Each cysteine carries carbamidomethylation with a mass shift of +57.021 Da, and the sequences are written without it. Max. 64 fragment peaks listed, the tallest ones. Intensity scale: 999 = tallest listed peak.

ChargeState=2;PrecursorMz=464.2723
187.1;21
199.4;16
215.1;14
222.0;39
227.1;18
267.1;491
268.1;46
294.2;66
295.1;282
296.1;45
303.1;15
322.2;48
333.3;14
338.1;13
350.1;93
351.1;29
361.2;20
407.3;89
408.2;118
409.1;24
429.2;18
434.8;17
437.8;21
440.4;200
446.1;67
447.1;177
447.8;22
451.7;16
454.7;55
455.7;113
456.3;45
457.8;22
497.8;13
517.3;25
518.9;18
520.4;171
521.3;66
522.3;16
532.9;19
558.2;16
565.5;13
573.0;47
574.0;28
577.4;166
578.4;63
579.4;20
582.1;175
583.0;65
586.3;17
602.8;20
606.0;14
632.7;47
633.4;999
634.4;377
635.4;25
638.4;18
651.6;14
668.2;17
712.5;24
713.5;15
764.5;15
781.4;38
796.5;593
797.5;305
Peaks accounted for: 294.2 [y2 +FK] | 407.3 [y3 +L] | 520.4 [y4 +L] | 633.4 [y5 +L] | 796.5 [y6 +Y] | 295.1 [b2 +MY] | 408.2 [b3 +L] | 521.3 [b4 +L] | 781.4 [b6 +LF] | 267.1 [a2] | 409.1 [b3+i] | 522.3 [b4+i] | 797.5 [y6+i]
First choice: MYLLLFK
Match confidence: confident, 99%
Modifications: none | Elemental formula: C47H74N8O9S | Calculated monoisotopic mass: 926.5299 Da | Intensity explained: 57% | Bonds covered: 6 of 6 | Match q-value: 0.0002 | Protein match: Uncharacterized protein (KP509_22G072400, A0A8T2S977) | Protein positions: 159-165 | Species: Ceratopteris richardii | Order not shown by the fragments: none

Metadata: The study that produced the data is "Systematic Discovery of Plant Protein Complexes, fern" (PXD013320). Biological source: Ceratopteris richardii. The sample: run type: fraction series; material: frond extract; extract: native extract, size exclusion chromatography. Proteins were digested with trypsin. MS/MS acquired on Orbitrap Fusion. Fragment m/z values are accurate only to about 0.5.